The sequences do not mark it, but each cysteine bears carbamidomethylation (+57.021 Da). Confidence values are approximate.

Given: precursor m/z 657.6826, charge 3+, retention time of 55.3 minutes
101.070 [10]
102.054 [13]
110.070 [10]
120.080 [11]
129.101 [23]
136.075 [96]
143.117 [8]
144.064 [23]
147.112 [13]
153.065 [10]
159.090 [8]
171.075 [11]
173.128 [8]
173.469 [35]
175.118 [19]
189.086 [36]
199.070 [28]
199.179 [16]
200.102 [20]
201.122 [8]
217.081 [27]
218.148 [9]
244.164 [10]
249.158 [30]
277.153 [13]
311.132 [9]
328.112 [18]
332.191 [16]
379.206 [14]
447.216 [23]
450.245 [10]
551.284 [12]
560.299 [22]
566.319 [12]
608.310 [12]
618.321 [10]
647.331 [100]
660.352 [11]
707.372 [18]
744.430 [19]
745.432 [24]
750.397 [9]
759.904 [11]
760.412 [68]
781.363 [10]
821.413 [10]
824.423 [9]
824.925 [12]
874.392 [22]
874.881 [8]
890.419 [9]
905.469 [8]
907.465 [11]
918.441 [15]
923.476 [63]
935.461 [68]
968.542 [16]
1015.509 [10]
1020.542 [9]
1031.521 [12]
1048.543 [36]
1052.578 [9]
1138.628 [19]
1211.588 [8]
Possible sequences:
1. IQHATGVNGGIYLSIDNAK - 99%
Elemental formula: C86H139N25O28 | Monoisotopic mass: 1970.0221 Da | Share of listed intensity explained: 57% | Bond coverage: 15 of 18 | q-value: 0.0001 | Protein: Type I cytoskeletal 13-like protein (ROHU_035635, A0A498LA53) | Residues whose order the peaks leave open: I1-H3
Fragment ions:
147.11 y1
218.15 y2
332.19 y3
447.22 y4
560.30 y5
647.33 y6
760.41 y7
923.48 y8
379.21 b3
450.25 b4
551.28 b5
608.31 b6
707.37 b7
821.41 b8
935.46 b10
1048.54 b11
129.10 y1-H2O
201.12 y2-NH3
905.47 y8-H2O
918.44 b10-NH3
1031.52 b11-NH3
907.47 a10
249.16 internal IY-CO
277.15 internal IY
101.07 Q immonium
110.07 H immonium
136.08 Y immonium

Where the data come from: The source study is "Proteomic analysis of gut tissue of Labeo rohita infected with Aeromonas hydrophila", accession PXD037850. Source species: Labeo rohita. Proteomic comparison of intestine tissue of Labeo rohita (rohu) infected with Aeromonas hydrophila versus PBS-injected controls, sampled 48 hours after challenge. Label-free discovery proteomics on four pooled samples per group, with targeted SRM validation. Recorded for this sample: material: intestine tissue; treatment: vehicle (PBS injection); time: 48 hours post infection. The enzyme used for digestion was trypsin. The spectra come from Orbitrap Fusion, and fragmentation was by HCD.